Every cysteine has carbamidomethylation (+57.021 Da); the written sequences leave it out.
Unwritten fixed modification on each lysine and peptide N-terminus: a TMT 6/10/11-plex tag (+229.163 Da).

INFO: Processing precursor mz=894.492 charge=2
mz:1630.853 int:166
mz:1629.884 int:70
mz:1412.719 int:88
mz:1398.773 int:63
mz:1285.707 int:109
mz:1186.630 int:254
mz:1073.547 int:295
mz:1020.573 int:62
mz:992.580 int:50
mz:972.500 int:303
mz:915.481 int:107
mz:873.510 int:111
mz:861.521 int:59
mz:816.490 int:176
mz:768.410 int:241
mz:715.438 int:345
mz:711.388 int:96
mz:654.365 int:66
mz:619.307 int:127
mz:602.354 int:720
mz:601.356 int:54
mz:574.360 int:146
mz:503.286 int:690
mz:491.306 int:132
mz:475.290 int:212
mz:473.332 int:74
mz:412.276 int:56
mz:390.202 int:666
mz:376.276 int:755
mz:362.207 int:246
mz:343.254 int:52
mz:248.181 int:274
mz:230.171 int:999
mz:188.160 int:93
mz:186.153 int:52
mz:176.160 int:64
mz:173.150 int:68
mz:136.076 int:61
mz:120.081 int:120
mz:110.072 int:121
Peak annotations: 120.08 [immonium F], 136.08 [immonium Y], 230.17 [intact tag], 362.21 [a1], 376.28 [y1], 390.20 [b1], 475.29 [a2], 491.31 [y2], 503.29 [b2], 574.36 [a3], 602.35 [b3], 654.37 [y3], 711.39 [y4], 715.44 [b4], 768.41 [y5], 816.49 [b5], 873.51 [b6], 915.48 [y6], 972.50 [y7], 992.58 [a7], 1020.57 [b7], 1073.55 [y8], 1186.63 [y9], 1285.71 [y10], 1398.77 [y11], 1412.72 [b11]
Call: CLVLTGFGGYDK [99%]
Modified residues: only the fixed ones
Formula: C76[13C]8H132N16[15N]2O22S
Theoretical neutral mass: 1786.9693 Da
Bond coverage: 11 of 11
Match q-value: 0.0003
Protein's organism: Homo sapiens

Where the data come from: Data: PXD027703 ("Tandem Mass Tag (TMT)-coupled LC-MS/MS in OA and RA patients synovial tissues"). The sample was prepared from Homo sapiens. Recorded for this sample: run type: fraction series; material: synovial tissue; mixed groups: rheumatoid arthritis pools and osteoarthritis pools; extract: high pH reversed-phase peptide fraction. Peptides were produced with trypsin as the protease. Run on Q Exactive, fragmented with HCD.